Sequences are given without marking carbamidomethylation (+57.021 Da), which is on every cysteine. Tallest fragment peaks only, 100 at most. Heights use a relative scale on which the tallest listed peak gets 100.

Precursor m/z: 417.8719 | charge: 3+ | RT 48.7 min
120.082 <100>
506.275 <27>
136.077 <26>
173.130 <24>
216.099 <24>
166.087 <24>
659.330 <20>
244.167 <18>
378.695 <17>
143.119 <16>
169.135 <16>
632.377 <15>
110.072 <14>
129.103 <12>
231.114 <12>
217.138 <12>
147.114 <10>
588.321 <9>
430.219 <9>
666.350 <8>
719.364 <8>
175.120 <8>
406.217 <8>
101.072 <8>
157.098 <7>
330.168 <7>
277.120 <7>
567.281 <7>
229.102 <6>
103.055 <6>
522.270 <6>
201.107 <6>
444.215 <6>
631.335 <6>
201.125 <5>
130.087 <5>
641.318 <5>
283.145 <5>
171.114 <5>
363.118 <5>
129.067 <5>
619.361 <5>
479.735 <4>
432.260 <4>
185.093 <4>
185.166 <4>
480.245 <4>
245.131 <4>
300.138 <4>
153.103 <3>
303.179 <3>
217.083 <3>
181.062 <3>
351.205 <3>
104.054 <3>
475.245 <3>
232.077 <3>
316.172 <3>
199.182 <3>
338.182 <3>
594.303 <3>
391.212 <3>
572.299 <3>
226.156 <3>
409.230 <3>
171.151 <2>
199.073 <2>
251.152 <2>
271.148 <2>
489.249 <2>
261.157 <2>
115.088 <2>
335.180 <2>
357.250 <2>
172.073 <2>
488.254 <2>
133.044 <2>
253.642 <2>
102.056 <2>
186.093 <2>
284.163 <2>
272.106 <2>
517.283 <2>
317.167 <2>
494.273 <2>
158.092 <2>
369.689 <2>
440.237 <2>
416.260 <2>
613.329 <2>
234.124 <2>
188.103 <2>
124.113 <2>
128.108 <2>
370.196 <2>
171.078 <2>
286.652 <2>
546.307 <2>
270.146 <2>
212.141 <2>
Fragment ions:
y(1)	166.09
b(2)	185.09
b(5)	522.27
b(6)	659.33
b(6)++	330.17
b(7)++	378.70
b(8)++	444.22
b(9)++	479.74
y(2)-NH3	277.12
b(6)-H2O	641.32
b(7)-H2O++	369.69
a(2)	157.10
a(5)	494.27
a(6)	631.34
internal PMA	300.14
internal SHL	338.18
internal SHLH	475.25
internal PSHLH	572.30
immonium Q	101.07
immonium M	104.05
immonium H	110.07
immonium F	120.08
Best match: SPSHLHPMAQF (very strong, 99%)
Modifications: none
Monoisotopic mass: 1250.5866 Da
Precursor mass error: +5.8 ppm
Matched intensity: 37%
Protein's organism: Candida albicans
Order taken from the database: S1-P2, S3-L5

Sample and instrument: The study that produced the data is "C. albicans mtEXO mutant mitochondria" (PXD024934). The sample was prepared from Candida albicans. Conditions of this sample: material: isolated mitochondria; extract: FASP trypsin digest. Cleaved with trypsin. Mass spectrometer LTQ Orbitrap Elite, fragmentation HCD.